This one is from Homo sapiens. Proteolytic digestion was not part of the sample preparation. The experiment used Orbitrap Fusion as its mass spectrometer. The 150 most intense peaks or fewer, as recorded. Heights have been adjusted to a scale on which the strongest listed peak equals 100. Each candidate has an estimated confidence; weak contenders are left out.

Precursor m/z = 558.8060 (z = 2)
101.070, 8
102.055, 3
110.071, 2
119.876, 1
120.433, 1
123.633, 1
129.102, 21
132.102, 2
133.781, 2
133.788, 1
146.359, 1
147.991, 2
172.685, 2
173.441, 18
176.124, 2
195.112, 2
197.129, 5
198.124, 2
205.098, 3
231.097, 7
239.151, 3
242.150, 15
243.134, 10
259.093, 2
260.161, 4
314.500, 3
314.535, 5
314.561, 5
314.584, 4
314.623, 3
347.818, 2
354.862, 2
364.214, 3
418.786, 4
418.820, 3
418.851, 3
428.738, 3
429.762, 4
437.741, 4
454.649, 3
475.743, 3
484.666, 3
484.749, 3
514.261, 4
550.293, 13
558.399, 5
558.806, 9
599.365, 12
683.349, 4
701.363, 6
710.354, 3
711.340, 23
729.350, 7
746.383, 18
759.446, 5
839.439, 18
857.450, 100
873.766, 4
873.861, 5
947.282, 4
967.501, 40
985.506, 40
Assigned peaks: y1 +L 132.10, y2 +Q 260.16, y6 759.45, y7^2+ +V 429.76, b2 +EE 259.09, b4 +VR 514.26, b6 +QS 729.35, b7 +K 857.45, b8 +Q 985.51, y2-18 242.15, y2-17 243.13, b6-18 711.34, b7-18 839.44, b8-18 967.50, b8-17^2+ 484.75, a1 102.06, a2 231.10, a6 701.36, parent-17^2+ 550.29, parent^2+ 558.81, imm. Q 101.07
Best candidate: EEVRQSKQL
Match confidence: 0.99
Mods: none | Formula: C46H81N15O17 | Mass error: +3.5 ppm | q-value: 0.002 | Measured neutral mass: 1115.597 Da | Order not shown by the fragments: Q5-S6